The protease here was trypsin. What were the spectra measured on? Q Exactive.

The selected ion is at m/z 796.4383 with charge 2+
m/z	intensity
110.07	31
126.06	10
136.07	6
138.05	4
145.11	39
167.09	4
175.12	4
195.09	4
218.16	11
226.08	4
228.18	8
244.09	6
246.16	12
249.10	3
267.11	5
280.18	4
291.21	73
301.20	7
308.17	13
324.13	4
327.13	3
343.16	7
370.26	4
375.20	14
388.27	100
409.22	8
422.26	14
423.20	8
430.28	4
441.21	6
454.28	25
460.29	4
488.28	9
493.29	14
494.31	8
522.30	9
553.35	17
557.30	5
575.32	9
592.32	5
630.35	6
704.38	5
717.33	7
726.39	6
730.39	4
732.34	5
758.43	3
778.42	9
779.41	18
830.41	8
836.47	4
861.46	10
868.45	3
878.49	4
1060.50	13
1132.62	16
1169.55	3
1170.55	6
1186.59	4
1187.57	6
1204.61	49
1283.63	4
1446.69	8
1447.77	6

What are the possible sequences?
#1 [+144.1021]-TEISFRPNDPK[+144.1021] [confident]

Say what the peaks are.
y1 291.21
y2 388.27
b1 246.16
b2 375.20
b3 488.28
b4 575.32
b6 878.49
b9 1204.61
y2-H2O 370.26
b4-H2O 557.30
b5-H2O 704.38
b6-NH3 861.46
b9-H2O 1186.59
b9-NH3 1187.57
a1 218.16
a3 460.29
internal-PND 327.13
whole tag 145.11

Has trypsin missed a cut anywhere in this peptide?
None.

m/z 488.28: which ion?
m/z 488.28 is assigned as b3, that is, the first 3 residues (TEI), charge 1+.